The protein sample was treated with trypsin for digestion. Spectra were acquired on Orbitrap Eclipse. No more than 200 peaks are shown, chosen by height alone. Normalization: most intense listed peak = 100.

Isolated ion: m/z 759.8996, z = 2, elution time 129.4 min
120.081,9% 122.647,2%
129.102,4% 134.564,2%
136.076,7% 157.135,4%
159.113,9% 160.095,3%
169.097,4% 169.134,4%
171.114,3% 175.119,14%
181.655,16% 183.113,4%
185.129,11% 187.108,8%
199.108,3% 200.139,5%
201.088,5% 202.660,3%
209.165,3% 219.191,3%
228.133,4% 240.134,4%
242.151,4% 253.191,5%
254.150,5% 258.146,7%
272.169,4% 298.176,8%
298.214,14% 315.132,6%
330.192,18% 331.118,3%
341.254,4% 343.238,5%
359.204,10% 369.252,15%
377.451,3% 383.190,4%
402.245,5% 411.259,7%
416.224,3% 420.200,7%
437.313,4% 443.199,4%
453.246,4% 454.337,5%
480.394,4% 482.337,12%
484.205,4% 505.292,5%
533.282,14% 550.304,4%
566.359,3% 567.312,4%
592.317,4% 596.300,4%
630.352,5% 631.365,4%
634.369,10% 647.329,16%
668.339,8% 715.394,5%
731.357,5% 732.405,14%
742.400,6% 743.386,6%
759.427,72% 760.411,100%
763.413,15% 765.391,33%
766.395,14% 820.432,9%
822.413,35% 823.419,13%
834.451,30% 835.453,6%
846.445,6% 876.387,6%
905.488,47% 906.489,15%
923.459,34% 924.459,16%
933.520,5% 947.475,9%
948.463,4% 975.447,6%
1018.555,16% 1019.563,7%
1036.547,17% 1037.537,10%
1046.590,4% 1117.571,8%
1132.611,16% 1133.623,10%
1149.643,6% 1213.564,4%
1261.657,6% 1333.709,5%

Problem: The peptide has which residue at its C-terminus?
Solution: Arginine, symbol R.

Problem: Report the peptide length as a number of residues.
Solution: 15 residues long.

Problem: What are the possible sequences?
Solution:
  SVAENLAAEAAAFVR | almost certain, 99%

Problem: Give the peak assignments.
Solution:
175.119	y1
634.369	y6
763.413	y7
834.451	y8
905.488	y9
453.246	y9^2
1132.611	y11
1261.657	y12
187.108	b2
258.146	b3
169.097	b2-18
240.134	b3-18
484.205	b5-17
596.300	b6-18
159.113	a2
315.132	int. AEN
120.081	Imm-F
835.453	y8 iso1
906.489	y9 iso1
1133.623	y11 iso1
Looks chimeric with: ALLALLTGPPPDSPR/2 at m/z 759.44, with b2 185.129, b3 298.214, y3 359.204, b4 369.252, b5 482.337, y6 668.339, y7 765.391, y8 822.413, y9 923.459, y10 1036.547